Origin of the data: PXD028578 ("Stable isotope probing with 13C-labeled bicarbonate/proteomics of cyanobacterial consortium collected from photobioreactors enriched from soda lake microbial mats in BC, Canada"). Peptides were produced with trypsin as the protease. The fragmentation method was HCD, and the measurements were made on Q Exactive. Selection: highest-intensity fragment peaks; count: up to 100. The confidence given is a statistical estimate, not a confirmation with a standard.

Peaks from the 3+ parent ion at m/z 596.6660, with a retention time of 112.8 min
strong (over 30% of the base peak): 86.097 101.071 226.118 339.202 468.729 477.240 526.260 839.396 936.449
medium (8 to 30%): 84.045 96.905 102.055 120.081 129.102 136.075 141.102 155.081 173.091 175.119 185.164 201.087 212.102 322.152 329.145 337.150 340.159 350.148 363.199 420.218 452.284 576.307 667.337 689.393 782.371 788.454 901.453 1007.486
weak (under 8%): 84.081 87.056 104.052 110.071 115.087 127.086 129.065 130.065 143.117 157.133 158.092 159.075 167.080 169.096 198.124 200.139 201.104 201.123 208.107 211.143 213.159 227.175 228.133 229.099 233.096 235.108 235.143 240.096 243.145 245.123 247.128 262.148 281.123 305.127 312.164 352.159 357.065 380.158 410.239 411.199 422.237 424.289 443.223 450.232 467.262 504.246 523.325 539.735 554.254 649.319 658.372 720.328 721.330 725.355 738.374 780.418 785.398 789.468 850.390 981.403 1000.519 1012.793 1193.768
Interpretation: LSKTDINEVVLVGGSTR [99%]
Elemental formula: C76H134N22O27
Precursor error: -1.5 ppm
Neutral mass: 1786.976 Da
Annotation: 84.05: immonium E-H2O, 84.08: immonium K-NH3, 86.10: immonium L/I, 87.06: immonium N, 102.06: immonium E, 158.09: y1-NH3, 175.12: y1, 201.12: b2, 363.20: y3, 420.22: y4, 477.24: y5, 576.31: y6, 658.37: b6, 689.39: y7, 788.45: y8, 901.45: b8, 1000.52: b9